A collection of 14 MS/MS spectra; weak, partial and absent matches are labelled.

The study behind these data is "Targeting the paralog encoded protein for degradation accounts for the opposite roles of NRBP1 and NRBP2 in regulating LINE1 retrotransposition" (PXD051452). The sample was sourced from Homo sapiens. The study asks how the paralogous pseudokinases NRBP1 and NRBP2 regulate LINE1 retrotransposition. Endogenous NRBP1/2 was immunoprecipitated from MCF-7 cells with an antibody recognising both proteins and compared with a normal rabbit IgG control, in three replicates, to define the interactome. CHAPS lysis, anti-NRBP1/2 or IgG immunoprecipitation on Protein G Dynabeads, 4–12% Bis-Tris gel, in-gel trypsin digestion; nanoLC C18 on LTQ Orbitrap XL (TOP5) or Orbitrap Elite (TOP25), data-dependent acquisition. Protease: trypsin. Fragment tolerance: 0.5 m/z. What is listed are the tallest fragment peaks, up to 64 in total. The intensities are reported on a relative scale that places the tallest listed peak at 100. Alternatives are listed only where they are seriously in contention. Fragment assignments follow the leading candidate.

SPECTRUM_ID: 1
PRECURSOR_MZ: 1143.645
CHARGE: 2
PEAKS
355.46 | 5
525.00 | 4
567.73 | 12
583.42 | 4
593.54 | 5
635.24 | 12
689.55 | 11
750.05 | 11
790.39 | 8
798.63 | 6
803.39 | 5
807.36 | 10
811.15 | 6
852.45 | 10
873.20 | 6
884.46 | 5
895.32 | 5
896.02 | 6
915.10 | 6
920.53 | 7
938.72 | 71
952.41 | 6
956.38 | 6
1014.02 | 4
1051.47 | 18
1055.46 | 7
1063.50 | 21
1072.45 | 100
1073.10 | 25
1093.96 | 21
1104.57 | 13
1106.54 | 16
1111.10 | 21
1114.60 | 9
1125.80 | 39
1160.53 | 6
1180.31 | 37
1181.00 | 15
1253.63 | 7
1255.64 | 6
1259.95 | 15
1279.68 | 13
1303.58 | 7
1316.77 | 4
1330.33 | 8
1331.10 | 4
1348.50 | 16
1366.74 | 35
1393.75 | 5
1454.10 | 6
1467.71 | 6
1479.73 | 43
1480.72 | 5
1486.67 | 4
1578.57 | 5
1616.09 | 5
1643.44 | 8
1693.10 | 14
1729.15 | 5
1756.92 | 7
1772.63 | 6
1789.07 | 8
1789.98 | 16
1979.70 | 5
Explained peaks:
  938.72 y9+
  1051.47 y10+
  1180.31 y11+
  1279.68 y12+
  1366.74 y13+
  1479.73 y14+
  1693.10 y17+
  1789.98 y18+
  952.41 y19++
  1072.45 y21++
  807.36 b9+
  1106.54 b12+
  1348.50 b14+
  1063.50 y21-H2O++
  790.39 b9-NH3+
  1480.72 y14+ M+1
Suggested sequence: AAPE[+14.0157]NPGGVLSVELPGLLAQLAR (85%)
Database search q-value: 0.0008 | Protein: Isoform 2 of Extended synaptotagmin-2 (ESYT2, A0FGR8-2) | Residues: 68-90

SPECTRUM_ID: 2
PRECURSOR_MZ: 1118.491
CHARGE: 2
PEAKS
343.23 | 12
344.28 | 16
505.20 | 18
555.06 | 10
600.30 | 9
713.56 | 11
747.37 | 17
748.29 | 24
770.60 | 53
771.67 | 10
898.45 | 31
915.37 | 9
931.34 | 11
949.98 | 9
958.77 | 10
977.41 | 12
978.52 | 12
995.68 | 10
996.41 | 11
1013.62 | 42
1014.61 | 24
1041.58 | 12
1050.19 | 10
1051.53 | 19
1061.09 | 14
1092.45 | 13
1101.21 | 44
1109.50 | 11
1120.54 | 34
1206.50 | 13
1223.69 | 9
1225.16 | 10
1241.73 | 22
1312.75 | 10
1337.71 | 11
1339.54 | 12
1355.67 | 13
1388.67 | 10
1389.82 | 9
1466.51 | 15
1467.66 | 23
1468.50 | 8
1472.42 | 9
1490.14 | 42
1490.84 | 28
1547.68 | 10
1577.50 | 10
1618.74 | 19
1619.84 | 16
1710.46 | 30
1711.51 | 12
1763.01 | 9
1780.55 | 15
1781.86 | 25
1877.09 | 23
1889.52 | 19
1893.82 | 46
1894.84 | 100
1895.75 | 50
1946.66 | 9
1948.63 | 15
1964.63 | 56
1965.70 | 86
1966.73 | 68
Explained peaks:
  343.23 y3+
  713.56 y7+
  770.60 y8+
  898.45 y9+
  1013.62 y10+
  1241.73 y12+
  1388.67 y13+
  1490.14 y14+
  1618.74 y15+
  505.20 b4+
  747.37 b6+
  1466.51 b12+
  1780.55 b16+
  1893.82 b17+
  1964.63 b18+
  555.06 y11-H2O++
  600.30 b5-H2O+
  977.41 b8-H2O+
  1092.45 b9-H2O+
  995.68 y10-H2O+ or b8+
  1223.69 b10+ or y12-H2O+
  1109.50 prec-H2O++
  771.67 y8+ M+1
  1014.61 y10+ M+1
  1389.82 y13+ M+1
  1619.84 y15+ M+1
Suggested sequence: [+42.0106]-MDTDLETM[+15.9949]DLDQGGEALAPR (85%)
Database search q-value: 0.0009 | Protein: U5 small nuclear ribonucleoprotein 200 kDa helicase (SNRNP200, O75643) | Residues: 387-406

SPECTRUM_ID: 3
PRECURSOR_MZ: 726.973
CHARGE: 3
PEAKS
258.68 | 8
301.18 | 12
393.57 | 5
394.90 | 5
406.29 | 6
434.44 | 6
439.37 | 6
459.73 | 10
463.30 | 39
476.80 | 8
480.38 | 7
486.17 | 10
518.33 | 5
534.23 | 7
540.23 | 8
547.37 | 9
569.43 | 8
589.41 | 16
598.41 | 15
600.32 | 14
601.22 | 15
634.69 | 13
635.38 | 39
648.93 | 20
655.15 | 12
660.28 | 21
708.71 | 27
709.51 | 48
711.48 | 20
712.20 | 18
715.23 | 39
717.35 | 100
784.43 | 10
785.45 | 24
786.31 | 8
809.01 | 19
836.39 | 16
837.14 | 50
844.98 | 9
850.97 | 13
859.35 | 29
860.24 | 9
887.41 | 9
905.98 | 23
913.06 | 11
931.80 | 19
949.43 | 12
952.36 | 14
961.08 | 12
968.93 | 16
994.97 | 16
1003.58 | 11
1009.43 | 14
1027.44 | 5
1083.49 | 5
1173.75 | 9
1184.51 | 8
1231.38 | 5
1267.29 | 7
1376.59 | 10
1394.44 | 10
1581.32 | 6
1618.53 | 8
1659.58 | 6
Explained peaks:
  406.29 y4+
  463.30 y5+
  600.32 y6+
  785.45 y8+
  393.57 y8++
  518.33 y10++
  648.93 y13++
  836.39 y18++
  968.93 y20++
  486.17 b10++
  1231.38 b13+
  1394.44 b14+
  887.41 b18++
  547.37 b5-H2O+
  635.38 b6-NH3+
  952.36 b10-H2O+
  1376.59 b14-H2O+
  717.35 b15-H2O++
  480.38 a4+
  786.31 y8+ M+1
Suggested sequence: [+26.0157]-SEQHGSSSGSSSSYGQHGSGSR (35%)

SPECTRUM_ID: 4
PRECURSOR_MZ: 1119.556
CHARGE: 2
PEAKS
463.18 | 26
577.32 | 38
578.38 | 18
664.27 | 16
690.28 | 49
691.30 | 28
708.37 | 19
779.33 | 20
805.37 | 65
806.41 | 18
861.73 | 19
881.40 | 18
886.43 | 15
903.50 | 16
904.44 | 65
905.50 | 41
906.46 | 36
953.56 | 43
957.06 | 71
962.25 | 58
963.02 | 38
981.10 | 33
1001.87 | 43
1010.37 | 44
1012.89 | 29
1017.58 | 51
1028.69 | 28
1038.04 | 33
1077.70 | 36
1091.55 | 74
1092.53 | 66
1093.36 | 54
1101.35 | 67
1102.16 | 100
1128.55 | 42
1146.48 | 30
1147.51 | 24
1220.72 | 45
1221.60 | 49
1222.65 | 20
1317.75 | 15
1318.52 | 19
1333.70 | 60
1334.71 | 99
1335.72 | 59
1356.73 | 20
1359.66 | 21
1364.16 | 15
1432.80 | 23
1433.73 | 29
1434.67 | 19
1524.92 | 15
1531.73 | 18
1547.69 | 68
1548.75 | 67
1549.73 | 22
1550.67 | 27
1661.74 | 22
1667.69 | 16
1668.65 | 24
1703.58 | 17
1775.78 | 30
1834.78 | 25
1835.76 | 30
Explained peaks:
  1221.60 y9+
  1335.72 y10+
  903.50 b8+
  1017.58 b9+
  1317.75 y10-H2O+
  886.43 b8-NH3+
  1550.67 b13-H2O+
  1222.65 y9+ M+1
Suggested sequence: DRLATSQMNKFLYLYC[+57.0215]SK (15%); or LFRNFGGLLGPMDEPVGM[+31.9898]QK (15%)

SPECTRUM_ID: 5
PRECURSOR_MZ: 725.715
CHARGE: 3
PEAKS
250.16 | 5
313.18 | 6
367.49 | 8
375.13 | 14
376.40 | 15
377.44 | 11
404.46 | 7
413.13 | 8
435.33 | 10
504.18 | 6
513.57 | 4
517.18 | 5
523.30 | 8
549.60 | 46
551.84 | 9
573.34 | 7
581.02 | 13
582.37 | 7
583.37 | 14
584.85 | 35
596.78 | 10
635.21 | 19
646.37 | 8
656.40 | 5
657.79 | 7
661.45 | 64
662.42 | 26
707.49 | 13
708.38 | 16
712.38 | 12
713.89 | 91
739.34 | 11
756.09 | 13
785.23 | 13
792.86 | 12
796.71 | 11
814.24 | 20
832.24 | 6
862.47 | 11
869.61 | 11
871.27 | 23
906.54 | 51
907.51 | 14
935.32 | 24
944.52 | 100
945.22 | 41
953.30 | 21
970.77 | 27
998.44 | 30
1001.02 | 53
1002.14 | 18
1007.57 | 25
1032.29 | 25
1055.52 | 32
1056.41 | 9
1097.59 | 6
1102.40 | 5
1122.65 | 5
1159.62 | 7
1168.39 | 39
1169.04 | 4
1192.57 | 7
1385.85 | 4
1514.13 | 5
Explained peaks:
  435.33 y3+
  549.60 y4+
  906.54 y7+
  1007.57 y8+
  504.18 y8++
  832.24 y14++
  953.30 y16++
  869.61 b7+
  998.44 b8+
  1055.52 b9+
  1168.39 b10+
  584.85 b10++
  635.21 b11++
  814.24 b14++
  871.27 b15++
  944.52 b16++
  1001.02 b17++
  551.84 y9-H2O++
  1159.62 y10-H2O+
  582.37 b5-H2O+
  739.34 b6-NH3+
  907.51 y7+ M+1
  1056.41 b9+ M+1
Suggested sequence: [+42.0106]-VELESRLEGLTDEINFLR (90%)
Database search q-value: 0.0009 | Protein: Keratin, type II cytoskeletal 8 (KRT8, P05787) | Residues: 208-225

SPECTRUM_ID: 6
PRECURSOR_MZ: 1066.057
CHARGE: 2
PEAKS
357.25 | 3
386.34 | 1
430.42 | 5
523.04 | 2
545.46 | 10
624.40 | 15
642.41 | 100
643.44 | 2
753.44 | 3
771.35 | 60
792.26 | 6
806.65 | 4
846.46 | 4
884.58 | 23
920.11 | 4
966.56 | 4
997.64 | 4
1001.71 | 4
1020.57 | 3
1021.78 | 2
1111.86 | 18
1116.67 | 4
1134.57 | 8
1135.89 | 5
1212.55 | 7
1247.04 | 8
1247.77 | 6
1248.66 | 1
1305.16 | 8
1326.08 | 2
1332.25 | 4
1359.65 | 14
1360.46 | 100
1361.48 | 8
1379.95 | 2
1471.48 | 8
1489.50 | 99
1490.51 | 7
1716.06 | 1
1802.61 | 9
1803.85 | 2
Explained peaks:
  430.42 y4+
  545.46 y5+
  642.41 y6+
  771.35 y7+
  884.58 y8+
  997.64 y9+
  1111.86 y11+
  1212.55 y12+
  1716.06 y16+
  806.65 b6+
  1020.57 b8+
  1134.57 b10+
  1247.77 b11+
  624.40 y6-H2O+
  753.44 y7-H2O+
  1116.67 b10-H2O+
  1248.66 b11+ M+1
Suggested sequence: [+26.0157]-FLEVQYLTGGLIEPDTPGR (90%)
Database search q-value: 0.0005 | Protein: Plectin (PLEC, Q15149) | Residues: 4524-4542

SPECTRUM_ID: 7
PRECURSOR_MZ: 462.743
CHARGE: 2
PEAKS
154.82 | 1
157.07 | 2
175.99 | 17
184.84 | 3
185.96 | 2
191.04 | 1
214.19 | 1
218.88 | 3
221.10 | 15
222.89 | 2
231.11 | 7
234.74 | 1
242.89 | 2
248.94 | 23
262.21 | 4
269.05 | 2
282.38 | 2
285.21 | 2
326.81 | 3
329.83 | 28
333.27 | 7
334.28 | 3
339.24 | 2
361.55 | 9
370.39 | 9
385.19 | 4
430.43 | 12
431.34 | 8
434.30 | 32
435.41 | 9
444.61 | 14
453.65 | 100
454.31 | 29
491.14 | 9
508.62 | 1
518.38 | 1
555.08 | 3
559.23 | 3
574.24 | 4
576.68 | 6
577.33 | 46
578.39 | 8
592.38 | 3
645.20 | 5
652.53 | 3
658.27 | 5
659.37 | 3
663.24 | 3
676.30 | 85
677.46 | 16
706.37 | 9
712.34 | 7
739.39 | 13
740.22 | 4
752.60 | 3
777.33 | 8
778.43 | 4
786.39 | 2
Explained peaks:
  262.21 y2+
  333.27 y3+
  434.30 y4+
  577.33 y5+
  676.30 y6+
  777.33 y7+
  248.94 b2+
  491.14 b4+
  592.38 b5+
  663.24 b6+
  157.07 y1-H2O+
  559.23 y5-H2O+
  658.27 y6-H2O+
  231.11 b2-H2O+
  574.24 b5-H2O+
  645.20 b6-H2O+
  221.10 a2+
  329.83 y6-H2O++ or b3-H2O+
  453.65 prec-H2O++
  435.41 y4+ M+1
  578.39 y5+ M+1
  677.46 y6+ M+1
  778.43 y7+ M+1
Suggested sequence: FTVE[+14.0157]TASR (90%)
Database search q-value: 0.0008 | Protein: DNA topoisomerase 2-alpha (TOP2A, P11388) | Residues: 177-184

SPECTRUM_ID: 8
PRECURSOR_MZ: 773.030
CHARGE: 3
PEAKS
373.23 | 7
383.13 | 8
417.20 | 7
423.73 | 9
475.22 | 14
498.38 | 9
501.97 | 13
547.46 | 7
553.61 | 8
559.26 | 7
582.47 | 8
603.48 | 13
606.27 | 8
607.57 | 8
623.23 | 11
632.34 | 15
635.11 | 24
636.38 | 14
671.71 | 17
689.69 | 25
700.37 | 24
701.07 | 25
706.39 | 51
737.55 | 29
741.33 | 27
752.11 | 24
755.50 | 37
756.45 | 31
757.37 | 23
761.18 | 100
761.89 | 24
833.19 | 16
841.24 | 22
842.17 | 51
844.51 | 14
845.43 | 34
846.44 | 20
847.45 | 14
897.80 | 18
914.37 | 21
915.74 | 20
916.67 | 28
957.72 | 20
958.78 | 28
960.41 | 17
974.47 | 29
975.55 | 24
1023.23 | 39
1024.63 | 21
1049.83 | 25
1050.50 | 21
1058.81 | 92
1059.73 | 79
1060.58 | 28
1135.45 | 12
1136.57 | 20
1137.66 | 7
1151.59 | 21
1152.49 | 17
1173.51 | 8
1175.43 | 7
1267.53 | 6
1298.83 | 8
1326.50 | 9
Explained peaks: none
Suggested sequence: none found

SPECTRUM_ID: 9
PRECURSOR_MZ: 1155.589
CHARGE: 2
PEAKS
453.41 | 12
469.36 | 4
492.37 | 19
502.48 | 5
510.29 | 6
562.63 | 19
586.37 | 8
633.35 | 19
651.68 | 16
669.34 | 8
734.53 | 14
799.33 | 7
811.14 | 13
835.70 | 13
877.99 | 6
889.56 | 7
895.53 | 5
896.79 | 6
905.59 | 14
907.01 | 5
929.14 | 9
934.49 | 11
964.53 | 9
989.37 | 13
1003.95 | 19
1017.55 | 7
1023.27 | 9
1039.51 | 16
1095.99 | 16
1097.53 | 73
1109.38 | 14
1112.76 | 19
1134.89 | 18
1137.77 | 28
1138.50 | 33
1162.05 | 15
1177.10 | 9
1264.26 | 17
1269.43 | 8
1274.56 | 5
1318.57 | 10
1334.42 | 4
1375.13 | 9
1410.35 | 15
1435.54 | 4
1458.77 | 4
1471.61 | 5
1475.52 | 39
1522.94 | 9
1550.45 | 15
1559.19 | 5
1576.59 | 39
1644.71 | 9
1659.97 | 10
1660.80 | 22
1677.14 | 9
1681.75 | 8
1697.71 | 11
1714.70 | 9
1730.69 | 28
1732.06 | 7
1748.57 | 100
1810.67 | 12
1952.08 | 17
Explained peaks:
  633.35 y5+
  734.53 y6+
  934.49 y8+
  1274.56 y11+
  1697.71 y14+
  1810.67 y15+
  889.56 b8+
  1475.52 b13+
  1576.59 b14+
  1748.57 b16+
  896.79 y15-H2O++
  1458.77 b13-NH3+
  1660.80 b15-NH3+
  1730.69 b16-H2O+
Suggested sequence: GDVDILM[+15.9949]EFLLNVTTAPE[+14.0157]FR (85%)
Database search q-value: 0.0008 | Protein: Cytochrome b-c1 complex subunit 2, mitochondrial (UQCRC2, P22695) | Residues: 128-147

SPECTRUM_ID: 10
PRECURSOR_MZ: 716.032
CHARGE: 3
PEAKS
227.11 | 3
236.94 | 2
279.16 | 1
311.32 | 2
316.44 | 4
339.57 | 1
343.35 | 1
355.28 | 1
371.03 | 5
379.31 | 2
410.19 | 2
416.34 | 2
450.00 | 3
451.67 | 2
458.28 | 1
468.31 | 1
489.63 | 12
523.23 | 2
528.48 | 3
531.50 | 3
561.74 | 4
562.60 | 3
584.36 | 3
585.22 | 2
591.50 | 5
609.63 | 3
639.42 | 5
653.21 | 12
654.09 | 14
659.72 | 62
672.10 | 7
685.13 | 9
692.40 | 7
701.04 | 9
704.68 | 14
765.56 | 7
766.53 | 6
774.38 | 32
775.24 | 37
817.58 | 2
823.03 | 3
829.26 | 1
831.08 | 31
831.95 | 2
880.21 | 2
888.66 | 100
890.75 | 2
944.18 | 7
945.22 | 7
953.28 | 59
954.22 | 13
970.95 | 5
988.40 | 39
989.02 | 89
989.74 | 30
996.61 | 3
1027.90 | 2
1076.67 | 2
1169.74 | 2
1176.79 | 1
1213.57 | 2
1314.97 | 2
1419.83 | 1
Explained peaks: none
Suggested sequence: not identified

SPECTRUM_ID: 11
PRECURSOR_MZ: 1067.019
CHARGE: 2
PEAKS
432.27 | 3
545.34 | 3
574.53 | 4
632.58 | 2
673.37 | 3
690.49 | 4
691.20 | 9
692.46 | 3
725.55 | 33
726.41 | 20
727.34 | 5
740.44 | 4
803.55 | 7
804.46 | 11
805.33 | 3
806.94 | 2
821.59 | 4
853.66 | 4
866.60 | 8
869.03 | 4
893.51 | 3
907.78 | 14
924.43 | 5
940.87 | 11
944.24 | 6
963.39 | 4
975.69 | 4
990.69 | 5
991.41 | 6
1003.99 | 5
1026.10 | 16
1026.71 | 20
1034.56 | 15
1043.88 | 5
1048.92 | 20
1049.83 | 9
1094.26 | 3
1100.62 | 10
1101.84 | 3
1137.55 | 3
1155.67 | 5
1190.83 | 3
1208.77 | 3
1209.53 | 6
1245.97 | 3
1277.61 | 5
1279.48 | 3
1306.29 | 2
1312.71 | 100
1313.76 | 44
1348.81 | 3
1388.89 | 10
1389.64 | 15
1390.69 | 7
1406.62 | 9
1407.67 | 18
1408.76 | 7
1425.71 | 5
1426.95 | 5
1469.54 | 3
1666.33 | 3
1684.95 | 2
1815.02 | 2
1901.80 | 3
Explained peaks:
  432.27 y4+
  545.34 y5+
  632.58 y6+
  866.60 y8+
  1100.62 y10+
  1312.71 y12+
  1425.71 y13+
  821.59 b6+
  1815.02 b15+
  1901.80 b16+
  1407.67 y13-H2O+
  690.49 b5-H2O+
  691.20 b5-NH3+
  803.55 b6-H2O+
  804.46 b6-NH3+
  1684.95 b14-NH3+
  805.33 b6-NH3+ M+1
  1313.76 y12+ M+1
Suggested sequence: QTLM[+15.9949]W[+31.9898]IPDSFFSSLLSGR (85%)
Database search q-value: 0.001 | Protein: BTB/POZ domain-containing protein KCTD3 (KCTD3, Q9Y597) | Residues: 34-51

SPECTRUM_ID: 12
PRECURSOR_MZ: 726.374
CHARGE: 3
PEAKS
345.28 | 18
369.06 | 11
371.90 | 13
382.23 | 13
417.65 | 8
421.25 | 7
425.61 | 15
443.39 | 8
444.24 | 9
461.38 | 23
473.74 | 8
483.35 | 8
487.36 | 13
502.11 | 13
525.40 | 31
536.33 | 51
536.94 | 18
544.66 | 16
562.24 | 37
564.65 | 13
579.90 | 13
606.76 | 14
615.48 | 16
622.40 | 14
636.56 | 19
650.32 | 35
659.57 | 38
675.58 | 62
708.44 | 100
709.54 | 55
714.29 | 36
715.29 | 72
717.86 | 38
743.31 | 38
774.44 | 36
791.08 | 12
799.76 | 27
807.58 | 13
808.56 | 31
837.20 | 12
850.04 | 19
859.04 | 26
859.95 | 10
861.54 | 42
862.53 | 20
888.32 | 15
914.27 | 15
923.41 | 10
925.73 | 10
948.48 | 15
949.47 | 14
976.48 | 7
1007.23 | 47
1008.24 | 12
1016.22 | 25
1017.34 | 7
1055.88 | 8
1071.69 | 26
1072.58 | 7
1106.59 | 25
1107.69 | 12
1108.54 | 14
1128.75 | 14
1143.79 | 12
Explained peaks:
  461.38 y4+
  562.24 y5+
  675.58 y6+
  774.44 y7+
  861.54 y8+
  1071.69 y10+
  536.33 y10++
  1128.75 y11+
  615.48 y12++
  417.65 b6++
  948.48 b7+
  525.40 b8++
  1106.59 b9+
  808.56 b14++
  859.04 b15++
  923.41 b16++
  1016.22 b18++
  443.39 y4-H2O+
  444.24 y4-NH3+
  850.04 b15-H2O++
  1007.23 b18-H2O++
  862.53 y8+ M+1
  1072.58 y10+ M+1
  1107.69 b9+ M+1
Suggested sequence: REEEE[+14.0157]FNTGPLSVLTQSVK (20%); or RE[+14.0157]EEEFNTGPLSVLTQSVK (20%); or REE[+14.0157]EEFNTGPLSVLTQSVK (20%); or REEE[+14.0157]EFNTGPLSVLTQSVK (20%)
Protein: Small nuclear ribonucleoprotein Sm D2 (SNRPD2, P62316) | Residues: 19-37

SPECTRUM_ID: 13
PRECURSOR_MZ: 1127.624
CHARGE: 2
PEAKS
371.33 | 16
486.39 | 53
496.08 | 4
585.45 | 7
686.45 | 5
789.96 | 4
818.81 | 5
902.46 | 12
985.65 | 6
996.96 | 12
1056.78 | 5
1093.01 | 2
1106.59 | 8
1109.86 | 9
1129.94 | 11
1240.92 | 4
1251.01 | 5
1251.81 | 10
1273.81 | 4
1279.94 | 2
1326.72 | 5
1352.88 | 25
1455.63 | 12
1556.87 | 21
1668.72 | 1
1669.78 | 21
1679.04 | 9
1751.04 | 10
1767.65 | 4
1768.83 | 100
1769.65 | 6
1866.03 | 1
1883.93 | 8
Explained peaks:
  486.39 y4+
  585.45 y5+
  902.46 y8+
  1273.81 y12+
  1109.86 b11+
  1251.81 b13+
  1352.88 b14+
  1556.87 b16+
  1669.78 b17+
  1768.83 b18+
  985.65 y9-H2O+
  1056.78 y10-H2O+
  1326.72 y13-H2O+
  1751.04 b18-H2O+
  371.33 y3+ or b4+
  1883.93 b19+ or y18+
  1769.65 b18+ M+1
Suggested sequence: [+26.0157]-ATTAALLLEAQAATGFLVDPVR (35%)

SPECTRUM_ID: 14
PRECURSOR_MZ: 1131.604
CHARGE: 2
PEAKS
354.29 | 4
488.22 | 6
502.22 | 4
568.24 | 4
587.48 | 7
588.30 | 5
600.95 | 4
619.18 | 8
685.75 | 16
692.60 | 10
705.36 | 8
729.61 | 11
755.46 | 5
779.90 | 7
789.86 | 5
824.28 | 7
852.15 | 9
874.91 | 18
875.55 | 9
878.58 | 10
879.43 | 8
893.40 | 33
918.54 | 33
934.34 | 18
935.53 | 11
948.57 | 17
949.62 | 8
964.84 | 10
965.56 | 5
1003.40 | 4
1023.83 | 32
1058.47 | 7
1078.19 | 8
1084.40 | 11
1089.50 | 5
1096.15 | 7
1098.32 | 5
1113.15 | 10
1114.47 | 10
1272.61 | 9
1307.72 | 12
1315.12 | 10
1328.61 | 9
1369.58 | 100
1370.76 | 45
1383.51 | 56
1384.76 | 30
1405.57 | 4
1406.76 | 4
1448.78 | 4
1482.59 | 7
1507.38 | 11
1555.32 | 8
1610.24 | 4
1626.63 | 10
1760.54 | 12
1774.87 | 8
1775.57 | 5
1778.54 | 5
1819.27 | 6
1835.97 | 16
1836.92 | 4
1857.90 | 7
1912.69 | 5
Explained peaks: none
Suggested sequence: unidentified